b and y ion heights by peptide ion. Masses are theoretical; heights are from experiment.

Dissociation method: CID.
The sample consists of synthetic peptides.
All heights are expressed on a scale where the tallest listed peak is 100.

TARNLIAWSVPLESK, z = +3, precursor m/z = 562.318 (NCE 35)
	(573.324 100) y5
	(759.425 43) y7
	(507.280 37) b9++
	(473.256 32) y8++
	(556.320 30) b5
	(672.393 26) y6
	(463.764 24) b8++
	(508.774 23) y9++
	(740.441 20) b7
	(669.404 18) b6
	(370.724 12) b7++
	(945.504 12) y8
	(1016.541 11) y9
	(335.206 11) b6++
	(556.814 10) b10++
	(769.920 10) b14++
	(726.404 9) b13++
	(287.166 6) y5++
	(234.145 5) y2
	(476.271 4) y4
	(926.521 3) b8
	(336.700 3) y6++
	(363.187 2) y3
	(792.449 2) y14++
	(756.930 2) y13++
	(1112.621 2) b10
	(605.341 2) b11++
	(1013.553 2) b9
	(443.236 2) b4
	(278.664 1) b5++
	(380.216 1) y7++
	(678.880 1) y12++
	(329.193 1) b3
	(173.092 1) b2
	(222.122 1) b4++
	(565.316 1) y10++
	(1209.674 1) b11
	(1129.625 1) y10

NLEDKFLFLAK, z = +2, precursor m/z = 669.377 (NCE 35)
	(1110.619 100) y9
	(981.577 89) y8
	(738.455 72) y6
	(866.550 63) y7
	(612.355 49) y10++
	(555.813 44) y9++
	(1191.641 40) b10
	(1120.604 40) b9
	(478.302 34) y4
	(1007.520 31) b8
	(591.386 27) y5
	(860.451 26) b7
	(228.134 21) b2
	(472.204 17) b4
	(218.150 16) y2
	(331.234 16) y3
	(357.177 16) b3
	(747.367 10) b6
	(491.292 10) y8++
	(600.299 6) b5
	(504.263 6) b8++
	(560.805 4) b9++
	(433.779 2) y7++
	(374.187 2) b6++
	(430.729 2) b7++
	(1223.703 1) y10
	(296.197 1) y5++
	(596.324 1) b10++

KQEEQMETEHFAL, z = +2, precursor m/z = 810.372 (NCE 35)
	(744.825 100) b12++
	(709.306 77) b11++
	(635.772 42) b10++
	(1133.478 23) b9
	(746.325 14) y12++
	(903.388 11) b7
	(717.357 11) y6
	(1270.537 11) b10
	(774.345 8) b6
	(487.266 7) y4
	(977.440 7) y8
	(846.399 7) y7
	(1363.583 6) y11
	(1004.435 6) b8
	(1105.498 5) y9
	(1234.541 5) y10
	(515.246 5) b4
	(616.309 4) y5
	(643.305 4) b5
	(1491.642 3) y12
	(386.203 2) b3
	(350.207 2) y3
	(257.161 2) b2
	(682.295 1) y11++
	(567.243 1) b9++
	(553.253 1) y9++
	(423.703 1) y7++
	(452.197 1) b7++
	(359.182 1) y6++
	(502.721 1) b8++
	(489.223 1) y8++
	(1417.605 1) b11
	(1488.642 1) b12

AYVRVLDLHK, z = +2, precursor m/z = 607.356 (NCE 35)
	(817.457 100) b7
	(397.256 35) y3
	(534.303 28) b9++
	(930.541 27) b8
	(589.346 23) b5
	(1067.600 16) b9
	(512.283 5) y4
	(490.277 4) b4
	(490.306 4) y8++
	(702.430 4) b6
	(284.172 4) y2
	(724.435 2) y6
	(465.774 2) b8++
	(235.108 1) b2
	(625.367 1) y5
	(979.605 1) y8
	(295.176 1) b5++
	(880.536 1) y7
	(334.176 1) b3
	(409.232 1) b7++

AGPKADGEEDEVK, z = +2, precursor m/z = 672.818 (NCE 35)
	(608.788 100) y11++
	(991.421 73) y9
	(805.357 71) y7
	(1099.454 67) b11
	(920.384 56) y8
	(1198.522 55) b12
	(540.278 50) b6
	(970.411 40) b10
	(637.299 40) y12++
	(619.293 31) y5
	(226.119 28) b3
	(246.181 27) y2
	(490.251 27) y4
	(855.384 23) b9
	(726.342 22) b8
	(375.224 20) y3
	(485.709 20) b10++
	(550.231 19) b11++
	(425.251 17) b5
	(599.765 11) b12++
	(560.262 11) y10++
	(354.214 9) b4
	(1216.569 7) y11
	(597.299 7) b7
	(1119.516 5) y10
	(748.336 3) y6
	(428.196 3) b9++
	(496.214 2) y9++
	(403.182 2) y7++
	(299.153 2) b7++
	(374.672 2) y6++
	(363.674 1) b8++
	(1273.591 1) y12

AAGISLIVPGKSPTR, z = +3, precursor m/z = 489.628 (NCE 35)
	(477.790 100) y9++
	(313.187 84) b4
	(371.714 67) y7++
	(421.248 53) y8++
	(698.420 39) y14++
	(200.103 26) b3
	(634.390 26) y12++
	(513.303 18) b6
	(143.081 18) b2
	(400.219 17) b5
	(626.387 15) b7
	(742.421 12) y7
	(725.456 11) b8
	(460.251 9) y4
	(547.832 7) b12++
	(373.219 3) y3
	(230.629 2) y4++
	(323.188 2) y6++
	(645.368 2) y6
	(596.358 1) b13++
	(588.346 1) y5
	(841.489 1) y8
	(276.167 1) y2
	(294.677 1) y5++
	(175.119 1) y1
	(187.113 1) y3++
	(879.530 1) b10
	(822.508 1) b9
	(954.573 1) y9
	(1007.625 1) b11
	(1154.689 1) y11

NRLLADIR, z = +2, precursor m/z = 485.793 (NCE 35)
	(683.383 100) b6
	(288.203 81) y2
	(175.119 3) y1
	(271.151 3) b2
	(796.468 1) b7
	(700.435 1) y6
	(587.351 1) y5
	(568.357 1) b5
	(474.267 1) y4
	(384.235 1) b3
	(403.230 1) y3
	(497.319 1) b4
	(342.195 1) b6++
	(428.772 1) y7++
	(398.737 1) b7++
	(294.179 1) y5++
	(284.682 1) b5++
	(249.163 1) b4++

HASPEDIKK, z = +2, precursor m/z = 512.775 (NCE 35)
	(503.319 100) y4
	(522.231 5) b5
	(750.342 4) b7
	(388.292 3) y3
	(878.437 3) b8
	(275.208 3) y2
	(365.211 2) y6++
	(444.245 2) y8++
	(637.258 1) b6
	(209.103 1) b2
	(375.674 1) b7++
	(296.135 1) b3
	(408.727 1) y7++
	(252.163 1) y4++
	(632.361 1) y5
	(887.483 1) y8
	(197.098 1) b4++
	(319.132 1) b6++
	(729.414 1) y6
	(147.113 1) y1
	(816.446 1) y7
	(393.188 1) b4

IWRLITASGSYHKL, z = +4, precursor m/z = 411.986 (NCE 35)
	(511.284 100) y13+++
	(505.281 12) b13+++
	(396.206 7) y7++
	(431.725 6) y8++
	(341.724 5) b5++
	(560.319 4) y4
	(569.356 4) b4
	(397.224 4) y11+++
	(397.256 4) y3
	(321.835 3) y9+++
	(499.793 3) b9++
	(791.405 2) y7
	(538.790 2) y10++
	(285.182 2) b4++
	(352.690 2) y6++
	(392.247 2) b6++
	(704.373 2) y6
	(682.440 2) b5
	(300.171 1) b2
	(260.197 1) y2
	(456.272 1) b3
	(199.132 1) y3++
	(132.102 1) y1
	(324.179 1) y5++
	(462.582 1) b12+++
	(359.529 1) y10+++
	(693.370 1) b12++
	(187.445 1) y4+++
	(280.663 1) y4++
	(647.351 1) y5
	(471.282 1) b8++
	(288.152 1) y8+++
	(228.640 1) b3++
	(595.332 1) y11++
	(862.442 1) y8
	(783.488 1) b6
	(673.383 1) y12++
	(133.090 1) y3+++
	(264.473 1) y7+++
	(235.462 1) y6+++
	(216.455 1) y5+++
	(854.525 1) b7
	(757.417 1) b13++
	(963.489 1) y9
	(941.557 1) b8
	(998.578 1) b9
	(766.423 1) y13++
	(1085.610 1) b10
	(1248.674 1) b11

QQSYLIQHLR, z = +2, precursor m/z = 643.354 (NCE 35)
	(553.320 100) y4
	(425.262 72) y3
	(1029.584 66) y8
	(515.296 62) y8++
	(666.405 58) y5
	(779.489 49) y6
	(620.304 43) b5
	(344.156 35) b3
	(579.325 32) y9++
	(288.203 23) y2
	(1111.589 20) b9
	(942.552 15) y7
	(556.298 14) b9++
	(733.388 13) b6
	(257.124 12) b2
	(471.780 10) y7++
	(998.505 10) b8
	(861.446 8) b7
	(390.248 6) y6++
	(507.220 3) b4
	(1157.643 3) y9
	(499.756 1) b8++

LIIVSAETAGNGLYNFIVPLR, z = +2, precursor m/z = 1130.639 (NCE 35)
	(1876.021 100) b18
	(385.256 70) y3
	(484.324 43) y4
	(1776.953 36) b17
	(1362.753 29) y12
	(1021.583 24) y8
	(858.520 21) y7
	(1191.688 16) y10
	(744.477 14) y6
	(1516.801 13) b15
	(1239.694 13) b13
	(1663.869 12) b16
	(1663.880 12) y15
	(1402.758 12) b14
	(597.397 11) b6
	(597.408 11) y5
	(1069.589 10) b11
	(898.524 9) b9
	(1305.731 8) y11
	(1433.790 7) y13
	(1534.838 7) y14
	(955.546 4) b10
	(726.440 4) b7
	(1017.555 3) y19++
	(827.487 3) b8
	(961.013 3) y18++
	(911.478 3) y17++
	(767.922 2) y14++
	(1134.667 2) y9
	(526.360 2) b5
	(439.328 2) b4
	(1821.949 2) y17
	(832.444 2) y15++
	(1734.917 1) y16
	(653.369 1) y11++
	(596.348 1) y10++
	(717.399 1) y13++
	(340.259 1) b3
	(1973.074 1) b19